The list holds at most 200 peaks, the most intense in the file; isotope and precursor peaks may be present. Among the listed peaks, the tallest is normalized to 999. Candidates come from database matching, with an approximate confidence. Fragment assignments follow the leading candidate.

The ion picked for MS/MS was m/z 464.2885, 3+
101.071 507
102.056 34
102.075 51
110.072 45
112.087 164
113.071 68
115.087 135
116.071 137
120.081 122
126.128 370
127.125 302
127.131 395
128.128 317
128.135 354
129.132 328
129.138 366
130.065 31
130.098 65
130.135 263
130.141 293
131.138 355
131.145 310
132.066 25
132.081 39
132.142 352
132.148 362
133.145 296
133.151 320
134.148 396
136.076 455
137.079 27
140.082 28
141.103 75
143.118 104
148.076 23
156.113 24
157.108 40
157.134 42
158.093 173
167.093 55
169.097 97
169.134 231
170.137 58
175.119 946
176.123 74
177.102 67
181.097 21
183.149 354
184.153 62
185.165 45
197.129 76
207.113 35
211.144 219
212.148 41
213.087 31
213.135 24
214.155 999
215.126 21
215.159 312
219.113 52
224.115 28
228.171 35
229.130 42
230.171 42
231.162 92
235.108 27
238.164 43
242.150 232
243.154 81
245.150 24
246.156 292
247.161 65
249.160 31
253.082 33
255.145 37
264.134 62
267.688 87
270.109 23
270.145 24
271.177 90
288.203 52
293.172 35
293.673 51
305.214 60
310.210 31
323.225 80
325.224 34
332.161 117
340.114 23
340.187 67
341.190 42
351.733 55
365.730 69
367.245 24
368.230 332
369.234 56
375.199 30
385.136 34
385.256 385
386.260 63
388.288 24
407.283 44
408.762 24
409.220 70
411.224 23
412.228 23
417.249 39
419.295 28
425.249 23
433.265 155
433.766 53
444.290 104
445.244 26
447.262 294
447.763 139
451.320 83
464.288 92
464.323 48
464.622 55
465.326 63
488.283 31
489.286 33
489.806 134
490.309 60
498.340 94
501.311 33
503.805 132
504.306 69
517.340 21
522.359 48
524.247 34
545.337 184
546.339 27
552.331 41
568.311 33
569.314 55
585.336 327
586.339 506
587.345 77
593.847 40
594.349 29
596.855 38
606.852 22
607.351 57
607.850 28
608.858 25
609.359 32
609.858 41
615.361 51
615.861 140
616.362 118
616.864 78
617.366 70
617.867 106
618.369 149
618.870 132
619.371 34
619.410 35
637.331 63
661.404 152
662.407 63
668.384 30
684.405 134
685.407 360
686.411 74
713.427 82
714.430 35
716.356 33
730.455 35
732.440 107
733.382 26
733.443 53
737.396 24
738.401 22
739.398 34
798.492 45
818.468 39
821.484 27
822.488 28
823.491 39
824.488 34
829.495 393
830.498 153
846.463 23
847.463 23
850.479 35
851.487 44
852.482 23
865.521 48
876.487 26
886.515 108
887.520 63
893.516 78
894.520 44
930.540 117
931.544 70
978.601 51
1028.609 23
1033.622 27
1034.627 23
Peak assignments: 175.119 [y1 +R], 288.203 [y2 +I], 385.256 [y3 +P], 498.340 [y4 +I], 661.404 [y5 +Y], 732.440 [y6 +A], 829.495 [y7 +P], 930.540 [y8 +T], 231.162 [b1 2+ +[+304.2071]-R], 730.455 [b4 +TPA], 365.730 [b4 2+], 893.516 [b5 +Y], 447.262 [b5 2+], 503.805 [b6 2+ +I], 552.331 [b7 2+ +P], 157.108 [y1-H2O], 158.093 [y1-NH3], 271.177 [y2-NH3], 367.245 [y3-H2O], 368.230 [y3-NH3], 545.337 [b2-NH3], 713.427 [b4-NH3], 876.487 [b5-NH3], 865.521 [a5], 464.288 [precursor 3+], 270.145 [int. TPA], 332.161 [int. PAY], 445.244 [int. PAYI], 112.087 [immonium R-NH3], 136.076 [immonium Y], 305.214 [tag ion], 126.128 [reporter ion], 127.125 [reporter ion], 127.131 [reporter ion], 128.128 [reporter ion], 128.135 [reporter ion], 129.132 [reporter ion], 129.138 [reporter ion], 130.135 [reporter ion], 130.141 [reporter ion], 131.138 [reporter ion], 131.145 [reporter ion], 132.142 [reporter ion], 132.148 [reporter ion], 133.145 [reporter ion], 133.151 [reporter ion], 134.148 [reporter ion], 137.079 [immonium Y isotope], 176.123 [y1 isotope], 369.234 [y3-NH3 isotope], 386.260 [y3 isotope], 447.763 [b5 2+ isotope], 464.622 [precursor 3+ isotope], 504.306 [b6 2+ isotope], 546.339 [b2-NH3 isotope], 662.407 [y5 isotope], 714.430 [b4-NH3 isotope], 733.443 [y6 isotope], 830.498 [y7 isotope], 894.520 [b5 isotope], 931.544 [y8 isotope]
Peptide: [+304.2071]-RTPAYIPIR
Estimated confidence: high, 99%
Other possibilities: n/a
Mods: a TMTpro tag on the N-terminus; Theoretical neutral mass: 1389.8417 Da; Error: +1.4 ppm; Bonds covered: 8 of 8; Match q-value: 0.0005; Precursor neutral mass: 1389.844 Da; Order not fixed by the main ion series: none

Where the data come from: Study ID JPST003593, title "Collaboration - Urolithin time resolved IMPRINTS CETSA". Organism(s): Homo sapiens. Time-resolved IMPRINTS-CETSA was used to profile changes in protein thermal stability and abundance in HEK293 cells treated with urolithin. Cells from three biological replicates treated with DMSO or urolithin for 30 min, 2 h, 6 h and 12 h were heated and multiplexed with TMT16 labels, and each multiplex was fractionated before LC-MS. Recorded for this sample: strain: HEK293; material: cells; fraction: 18. Protease: trypsin. The spectra come from Q Exactive, and fragmentation was by HCD.